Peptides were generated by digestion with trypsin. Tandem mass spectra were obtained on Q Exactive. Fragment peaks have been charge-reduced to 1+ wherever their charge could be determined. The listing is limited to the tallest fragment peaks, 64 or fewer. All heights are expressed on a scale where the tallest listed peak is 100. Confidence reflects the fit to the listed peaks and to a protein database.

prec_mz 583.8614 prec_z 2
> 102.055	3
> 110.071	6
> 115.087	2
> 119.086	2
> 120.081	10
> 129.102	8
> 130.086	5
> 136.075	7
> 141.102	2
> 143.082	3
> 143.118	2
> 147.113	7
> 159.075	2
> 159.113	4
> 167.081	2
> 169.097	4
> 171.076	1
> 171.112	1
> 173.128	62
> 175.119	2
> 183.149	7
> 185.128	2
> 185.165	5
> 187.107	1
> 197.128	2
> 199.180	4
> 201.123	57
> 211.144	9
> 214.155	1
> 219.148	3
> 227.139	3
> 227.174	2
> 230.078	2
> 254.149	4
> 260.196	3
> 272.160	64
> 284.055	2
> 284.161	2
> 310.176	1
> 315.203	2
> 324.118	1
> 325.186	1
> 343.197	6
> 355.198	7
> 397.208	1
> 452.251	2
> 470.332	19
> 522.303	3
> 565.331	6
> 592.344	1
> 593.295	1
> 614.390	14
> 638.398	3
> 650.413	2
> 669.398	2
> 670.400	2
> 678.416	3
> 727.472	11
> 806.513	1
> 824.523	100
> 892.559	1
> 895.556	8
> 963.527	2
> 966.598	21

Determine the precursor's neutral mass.
A neutral mass of 1165.708 Da follows from (m/z − 1.00728) × 2.

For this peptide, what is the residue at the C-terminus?
That is lysine (K).

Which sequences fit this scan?
SIAAPLGSPLIK (99%)

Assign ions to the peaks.
internal AA-28 115.087
y1-18 129.102
y1-17 130.086
internal AP-28 141.102
internal AA 143.082
internal LG-28 143.118
y1 147.113
internal AP 169.097
internal LG 171.112
a2 173.128
internal PL-28 183.149
internal IA 185.128
internal LI-28 199.180
b2 201.123
internal PL 211.144
internal LI 227.174
b3-18 254.149
y2 260.196
b3 272.160
a4 315.203
b4-18 325.186
b4 343.197
internal PLGS 355.198
internal PLGSP 452.251
y4 470.332
internal PLGSPL 565.331
b7-18 592.344
y6 614.390
y7 727.472
y8-18 806.513
y8 824.523
y9 895.556
y10 966.598

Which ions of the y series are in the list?
y1, y2, y4, y6, y7, y8, y9 and y10.